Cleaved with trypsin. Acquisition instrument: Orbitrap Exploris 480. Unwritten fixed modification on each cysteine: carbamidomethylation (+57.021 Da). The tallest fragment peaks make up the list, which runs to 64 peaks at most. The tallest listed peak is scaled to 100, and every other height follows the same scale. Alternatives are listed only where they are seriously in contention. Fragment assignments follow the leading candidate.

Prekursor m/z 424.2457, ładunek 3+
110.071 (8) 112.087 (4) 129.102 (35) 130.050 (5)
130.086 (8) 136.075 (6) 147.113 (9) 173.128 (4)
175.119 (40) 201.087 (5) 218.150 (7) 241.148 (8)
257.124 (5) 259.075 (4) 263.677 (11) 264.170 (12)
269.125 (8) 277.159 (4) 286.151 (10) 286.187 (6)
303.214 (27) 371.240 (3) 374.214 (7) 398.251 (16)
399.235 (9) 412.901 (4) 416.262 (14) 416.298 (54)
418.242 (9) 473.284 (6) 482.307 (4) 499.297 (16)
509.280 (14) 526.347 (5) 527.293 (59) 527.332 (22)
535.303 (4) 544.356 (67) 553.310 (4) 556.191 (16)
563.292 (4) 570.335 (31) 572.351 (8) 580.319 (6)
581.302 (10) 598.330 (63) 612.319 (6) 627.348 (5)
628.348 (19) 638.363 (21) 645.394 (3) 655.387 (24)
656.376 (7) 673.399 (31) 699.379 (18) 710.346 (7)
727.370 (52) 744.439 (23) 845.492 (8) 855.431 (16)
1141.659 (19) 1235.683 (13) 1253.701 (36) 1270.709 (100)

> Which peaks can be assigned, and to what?
112.087 = imm. R-NH3, 175.119 = y1, 201.087 = internal AE, 264.170 = y4-NH3^2, 269.125 = b2-NH3, 286.151 = b2, 286.187 = y2-NH3, 303.214 = y2, 371.240 = a3, 398.251 = internal RLQ, 399.235 = b3, 416.298 = y3, 418.242 = parent-H2O^3, 499.297 = a4, 509.280 = b4-H2O, 526.347 = y4-H2O, 527.293 = b4, 527.332 = y4-NH3, 544.356 = y4, 570.335 = a5, 580.319 = b5-H2O, 581.302 = b5-NH3, 598.330 = b5, 655.387 = y5-H2O, 656.376 = y5-NH3, 673.399 = y5, 699.379 = a6, 710.346 = b6-NH3, 727.370 = b6, 744.439 = y6, 855.431 = b7

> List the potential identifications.
ERLQAEQIKR [99%]

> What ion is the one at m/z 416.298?
The peak at m/z 416.298 is the ion y3, which here means the last 3 residues (IKR), charge 1+.